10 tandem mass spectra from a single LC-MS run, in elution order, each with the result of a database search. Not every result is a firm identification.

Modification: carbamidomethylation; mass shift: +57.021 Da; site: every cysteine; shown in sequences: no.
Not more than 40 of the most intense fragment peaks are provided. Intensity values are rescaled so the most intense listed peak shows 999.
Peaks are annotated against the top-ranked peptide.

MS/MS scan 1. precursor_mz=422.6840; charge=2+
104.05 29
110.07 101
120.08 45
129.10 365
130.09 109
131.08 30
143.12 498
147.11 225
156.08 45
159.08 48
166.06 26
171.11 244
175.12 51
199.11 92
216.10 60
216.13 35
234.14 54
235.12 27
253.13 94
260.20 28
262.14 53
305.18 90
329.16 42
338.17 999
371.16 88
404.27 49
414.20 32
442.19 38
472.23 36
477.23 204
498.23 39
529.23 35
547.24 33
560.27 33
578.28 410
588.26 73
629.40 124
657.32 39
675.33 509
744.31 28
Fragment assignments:
mz,ion
156.08,y1 +H
253.13,y2 +P
498.23,y5 +SAS
159.08,b2 +TG
216.10,b3 +G
235.12,y2-H2O
131.08,a2
104.05,immonium M
110.07,immonium H
Best hit: TGGMSASPH (prob. 0.70) or none of these (prob. 0.30)

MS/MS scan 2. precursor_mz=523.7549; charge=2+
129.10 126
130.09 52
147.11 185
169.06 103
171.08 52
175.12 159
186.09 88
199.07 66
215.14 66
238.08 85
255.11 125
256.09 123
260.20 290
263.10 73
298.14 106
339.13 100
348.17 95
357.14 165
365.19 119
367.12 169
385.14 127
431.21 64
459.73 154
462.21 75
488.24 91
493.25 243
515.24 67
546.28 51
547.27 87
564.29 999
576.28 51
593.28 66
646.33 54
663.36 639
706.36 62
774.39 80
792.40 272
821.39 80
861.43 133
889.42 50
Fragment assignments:
mz,ion
147.11,y1 +K
593.28,y5
706.36,y6 +L
821.39,y7 +D
459.73,y8++ +P
488.24,y9++ +G
129.10,y1-H2O
130.09,y1-NH3
515.24,prec-NH3++
Best hit: AGPDLTESEK (prob. 0.90)
Precursor mass error: +2.4 ppm
Bonds covered: 6 of 9

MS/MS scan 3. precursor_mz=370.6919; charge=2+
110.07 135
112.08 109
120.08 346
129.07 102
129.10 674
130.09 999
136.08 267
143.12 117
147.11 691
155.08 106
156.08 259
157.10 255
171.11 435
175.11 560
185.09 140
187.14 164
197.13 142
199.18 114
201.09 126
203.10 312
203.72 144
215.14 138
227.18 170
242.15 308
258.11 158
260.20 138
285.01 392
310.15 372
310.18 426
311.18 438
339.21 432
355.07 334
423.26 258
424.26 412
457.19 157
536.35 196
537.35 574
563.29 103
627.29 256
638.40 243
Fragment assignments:
mz,ion
156.08,y1 +H
310.15,y3 +PG
457.19,y4 +M(ox)
627.29,y6 +GI
171.11,b2 +IG
563.29,y6-CH4SO
143.12,a2
110.07,immonium H
Best hit: IGIM(ox)PGH (prob. 0.80) or none of these (prob. 0.20)

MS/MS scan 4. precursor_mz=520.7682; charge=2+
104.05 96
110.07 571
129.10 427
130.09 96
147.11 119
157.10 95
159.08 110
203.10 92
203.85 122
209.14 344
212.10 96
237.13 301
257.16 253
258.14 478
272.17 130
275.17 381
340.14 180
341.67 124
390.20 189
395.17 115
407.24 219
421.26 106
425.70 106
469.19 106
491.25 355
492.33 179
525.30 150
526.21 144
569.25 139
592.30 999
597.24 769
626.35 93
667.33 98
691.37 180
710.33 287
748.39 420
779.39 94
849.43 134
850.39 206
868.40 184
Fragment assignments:
mz,ion
147.11,y1 +K
525.30,y5
626.35,y6 +T
212.10,b3 +GGP
129.10,y1-H2O
130.09,y1-NH3
104.05,immonium M
Best hit: GGPAMTPPSPK picked at isotope +1 (prob. 0.80) or none of these (prob. 0.20)

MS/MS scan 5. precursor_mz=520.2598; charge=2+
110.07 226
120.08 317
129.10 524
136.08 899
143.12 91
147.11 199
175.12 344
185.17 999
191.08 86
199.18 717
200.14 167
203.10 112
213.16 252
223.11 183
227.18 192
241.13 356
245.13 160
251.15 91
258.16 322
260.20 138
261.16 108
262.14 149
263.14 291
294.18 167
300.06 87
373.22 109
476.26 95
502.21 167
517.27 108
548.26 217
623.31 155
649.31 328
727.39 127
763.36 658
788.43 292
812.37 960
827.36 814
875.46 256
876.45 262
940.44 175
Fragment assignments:
mz,ion
147.11,y1 +K
294.18,y2 +F
623.31,y5 +AEE
827.36,y7 +GM(ox)
940.44,y8 +L
213.16,b2 +VL
129.10,y1-H2O
763.36,y7-CH4SO
876.45,y8-CH4SO
185.17,a2
120.08,immonium F
Best hit: VLGM(ox)AEEFK (prob. 0.99)
Precursor mass error: -0.5 ppm
Bonds covered: 5 of 8

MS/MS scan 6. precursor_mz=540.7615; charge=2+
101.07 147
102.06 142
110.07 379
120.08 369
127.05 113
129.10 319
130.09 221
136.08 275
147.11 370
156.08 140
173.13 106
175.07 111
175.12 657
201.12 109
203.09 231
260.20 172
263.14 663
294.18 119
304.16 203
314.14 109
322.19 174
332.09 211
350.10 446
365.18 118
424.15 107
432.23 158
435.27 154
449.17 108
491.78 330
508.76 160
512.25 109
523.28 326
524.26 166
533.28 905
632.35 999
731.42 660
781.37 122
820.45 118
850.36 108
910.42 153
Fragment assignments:
mz,ion
175.12,y1 +R
432.23,y3 +WA
533.28,y4 +T
632.35,y5 +V
731.42,y6 +V
350.10,b3 +DSM(ox)
449.17,b4 +V
332.09,b3-H2O
175.07,a2
508.76,prec-CH4SO++
173.13,int(VT-CO)
201.12,int(VT)
Best hit: DSM(ox)VVTWAR (prob. 0.99)
Precursor mass error: +1.4 ppm
Bonds covered: 5 of 8

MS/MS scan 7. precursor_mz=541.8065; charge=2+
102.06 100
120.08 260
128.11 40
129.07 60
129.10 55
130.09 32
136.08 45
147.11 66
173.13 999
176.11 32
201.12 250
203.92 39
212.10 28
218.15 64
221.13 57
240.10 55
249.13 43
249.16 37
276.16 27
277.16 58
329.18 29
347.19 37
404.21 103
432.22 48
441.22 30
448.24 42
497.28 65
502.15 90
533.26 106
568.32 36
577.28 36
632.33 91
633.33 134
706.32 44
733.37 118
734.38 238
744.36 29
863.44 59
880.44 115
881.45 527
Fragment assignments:
mz,ion
497.28,y5
568.32,y6 +A
102.06,immonium E
Best hit: TGLELAPAPGR picked at isotope +1 (prob. 0.60) or none of these (prob. 0.40)

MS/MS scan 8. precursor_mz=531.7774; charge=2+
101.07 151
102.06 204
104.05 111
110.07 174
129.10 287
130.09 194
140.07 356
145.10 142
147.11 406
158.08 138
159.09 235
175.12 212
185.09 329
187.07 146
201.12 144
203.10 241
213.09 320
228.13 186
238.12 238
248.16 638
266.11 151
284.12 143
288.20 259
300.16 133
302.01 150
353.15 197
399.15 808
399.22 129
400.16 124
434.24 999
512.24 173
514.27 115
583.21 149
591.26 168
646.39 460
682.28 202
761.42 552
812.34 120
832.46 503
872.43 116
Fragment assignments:
mz,ion
147.11,y1 +K
248.16,y2 +T
434.24,y3 +W
646.39,y5 +LV
761.42,y6 +D
832.46,y7 +A
129.10,y1-H2O
130.09,y1-NH3
213.09,b2-H2O
284.12,b3-H2O
399.15,b4-H2O
512.24,b5-H2O
102.06,a1
203.10,a2
187.07,int(AD)
300.16,int(ADL)
399.22,int(ADLV)
514.27,int(DLVW)
159.09,immonium W
Best hit: ETADLVWTK (prob. 0.99)
Precursor mass error: +0.9 ppm
Bonds covered: 6 of 8

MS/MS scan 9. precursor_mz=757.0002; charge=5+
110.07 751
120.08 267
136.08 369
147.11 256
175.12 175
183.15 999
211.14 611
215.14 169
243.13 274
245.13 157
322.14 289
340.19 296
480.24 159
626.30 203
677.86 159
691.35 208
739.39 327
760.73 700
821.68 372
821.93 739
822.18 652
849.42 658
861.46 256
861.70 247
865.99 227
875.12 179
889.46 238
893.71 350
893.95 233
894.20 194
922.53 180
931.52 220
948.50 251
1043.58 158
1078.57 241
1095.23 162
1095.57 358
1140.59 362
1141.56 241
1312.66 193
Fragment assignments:
mz,ion
175.12,y1 +R
691.35,y6
849.42,y8 +SA
948.50,y9 +V
1140.59,y21++
760.73,y21+++
875.12,y24+++ +PFV
1095.23,y30+++
211.14,b2 +PL
340.19,b3 +E
245.13,y4-NH3++
480.24,b5-H2O
183.15,a2
215.14,int(LE-CO)
243.13,int(LE)
110.07,immonium H
120.08,immonium F
136.08,immonium Y
1095.57,y30+++ isotope
Best hit: PLESAPIIAEHPFVPPSAPTRPEVYHVSANAMSIR (prob. 0.90)
Precursor mass error: +5.0 ppm
Bonds covered: 9 of 34

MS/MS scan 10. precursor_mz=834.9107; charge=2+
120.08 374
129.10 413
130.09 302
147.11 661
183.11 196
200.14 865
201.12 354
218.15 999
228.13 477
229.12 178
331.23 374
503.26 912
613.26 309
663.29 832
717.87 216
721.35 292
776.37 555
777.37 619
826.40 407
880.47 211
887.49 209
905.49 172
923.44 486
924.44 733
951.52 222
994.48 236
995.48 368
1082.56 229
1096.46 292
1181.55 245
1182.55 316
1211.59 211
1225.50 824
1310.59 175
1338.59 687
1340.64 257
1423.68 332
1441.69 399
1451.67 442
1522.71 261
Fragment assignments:
mz,ion
147.11,y1 +K
218.15,y2 +A
331.23,y3 +I
880.47,y8
951.52,y9 +A
1082.56,y10 +M
1211.59,y11 +E
1340.64,y12 +E
1441.69,y13 +T
721.35,y13++
228.13,b2 +NL
1096.46,b10
1225.50,b11 +E
1338.59,b12 +I
1451.67,b13 +I
1522.71,b14 +A
129.10,y1-H2O
130.09,y1-NH3
201.12,y2-NH3
1423.68,y13-H2O
200.14,a2
1310.59,a12
826.40,prec-NH3++
Best hit: NLTEEMAGLDEIIAK with a sodium ion in place of a proton (+21.982 Da) (unlocalised) (prob. 0.90)

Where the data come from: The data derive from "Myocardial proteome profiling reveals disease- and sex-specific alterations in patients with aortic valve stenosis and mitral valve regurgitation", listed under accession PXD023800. The sample comes from Homo sapiens. Digestion protease: trypsin. Fragmented by HCD.